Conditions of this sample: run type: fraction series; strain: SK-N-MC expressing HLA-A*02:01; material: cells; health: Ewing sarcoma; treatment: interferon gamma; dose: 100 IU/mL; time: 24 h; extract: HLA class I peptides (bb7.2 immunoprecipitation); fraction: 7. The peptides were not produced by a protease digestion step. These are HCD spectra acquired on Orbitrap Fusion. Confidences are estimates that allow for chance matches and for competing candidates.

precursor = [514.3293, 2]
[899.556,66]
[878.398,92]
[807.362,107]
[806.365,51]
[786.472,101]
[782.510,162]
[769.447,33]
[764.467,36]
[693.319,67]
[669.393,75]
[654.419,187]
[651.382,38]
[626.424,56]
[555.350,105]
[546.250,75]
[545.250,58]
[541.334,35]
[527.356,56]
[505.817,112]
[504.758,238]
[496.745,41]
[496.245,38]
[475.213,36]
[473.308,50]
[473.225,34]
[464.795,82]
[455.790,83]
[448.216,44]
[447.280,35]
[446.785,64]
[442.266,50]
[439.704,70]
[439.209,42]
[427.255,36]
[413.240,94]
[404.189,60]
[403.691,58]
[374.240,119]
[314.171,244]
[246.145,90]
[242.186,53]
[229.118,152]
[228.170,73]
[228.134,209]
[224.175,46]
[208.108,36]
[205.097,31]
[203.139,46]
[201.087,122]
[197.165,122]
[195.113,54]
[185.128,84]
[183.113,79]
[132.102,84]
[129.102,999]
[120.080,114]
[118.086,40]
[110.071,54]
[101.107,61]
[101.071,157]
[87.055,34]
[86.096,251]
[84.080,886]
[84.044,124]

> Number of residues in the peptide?
Residues: 9.

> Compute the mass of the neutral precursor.
Applying (m/z − 1.00728) × 2 yields 1026.644 Da.

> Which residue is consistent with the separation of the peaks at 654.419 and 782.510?
Gap of 128.091 observed, consistent with residue mass 128.095 for lysine (K).

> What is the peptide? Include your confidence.
KLAEIVKQV [confident]

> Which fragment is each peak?
y1 (118.09) | y2 (246.15) | y3 (374.24) | y4 (473.31) | y7 (786.47) | y8 (899.56) | b2 (242.19) | b4 (442.27) | b5 (555.35) | b6 (654.42) | b7 (782.51) | b8(2+) (455.79) | y2-18 (228.13) | y2-17 (229.12) | y7-17 (769.45) | b2-18 (224.18) | b8-18(2+) (446.79) | b8-17(2+) (447.28) | a1 (101.11) | a5 (527.36) | a6 (626.42) | parent-17(2+) (505.82) | internal-LAE (314.17) | internal-AEIV (413.24) | internal-LAEI (427.26) | immonium E-18 (84.04) | immonium K-17 (84.08) | immonium L/I (86.10) | immonium Q (101.07)

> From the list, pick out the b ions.
b2, b4, b5, b6, b7 and b8.

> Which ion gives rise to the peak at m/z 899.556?
The ion y8 accounts for m/z 899.556: the last 8 residues (LAEIVKQV), charge 1+.

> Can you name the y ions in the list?
y1, y2, y3, y4, y7 and y8.

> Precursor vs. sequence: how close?
We calculate m/z 514.3291, so the error is +0.3 ppm.